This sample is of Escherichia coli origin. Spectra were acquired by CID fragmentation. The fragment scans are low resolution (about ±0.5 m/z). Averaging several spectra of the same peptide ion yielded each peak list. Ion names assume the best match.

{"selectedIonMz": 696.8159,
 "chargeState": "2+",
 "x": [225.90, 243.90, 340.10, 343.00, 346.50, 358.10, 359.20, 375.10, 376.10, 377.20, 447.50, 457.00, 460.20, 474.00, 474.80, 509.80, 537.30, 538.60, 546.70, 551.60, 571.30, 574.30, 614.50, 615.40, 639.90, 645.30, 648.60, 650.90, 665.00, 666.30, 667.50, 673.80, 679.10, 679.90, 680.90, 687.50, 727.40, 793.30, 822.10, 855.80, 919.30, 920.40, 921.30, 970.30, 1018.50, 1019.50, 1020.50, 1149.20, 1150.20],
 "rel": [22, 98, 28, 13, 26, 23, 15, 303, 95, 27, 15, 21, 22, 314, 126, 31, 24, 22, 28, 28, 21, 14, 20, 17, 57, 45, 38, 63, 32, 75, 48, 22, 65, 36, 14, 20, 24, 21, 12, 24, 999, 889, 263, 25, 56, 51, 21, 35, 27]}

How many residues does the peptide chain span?
Number of residues: 13.

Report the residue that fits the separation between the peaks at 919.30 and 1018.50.
The interval measures 99.20 and matches valine (V), residue mass 99.07.

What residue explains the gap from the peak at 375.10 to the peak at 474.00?
The two peaks differ by 98.90; this matches valine (V), residue mass 99.07.

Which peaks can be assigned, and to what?
y5+ (537.30), y6+ +E (666.30), y9+ +PGV (919.30), y9++ (460.20), y10+ +V (1018.50), y10++ (509.80), y12++ +EM (639.90), b2+ +NE (243.90), b3+ +M (375.10), b4+ +V (474.00), b5+ +P (571.30), b7+ +GV (727.40), b10+ +EGG (970.30), b2-H2O+ (225.90), b3-NH3+ (358.10), b4-NH3+ (457.00), b3+ isotope (376.10)

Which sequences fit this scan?
1. NEMVPGVEGGM[+15.9949]TR, probability 99%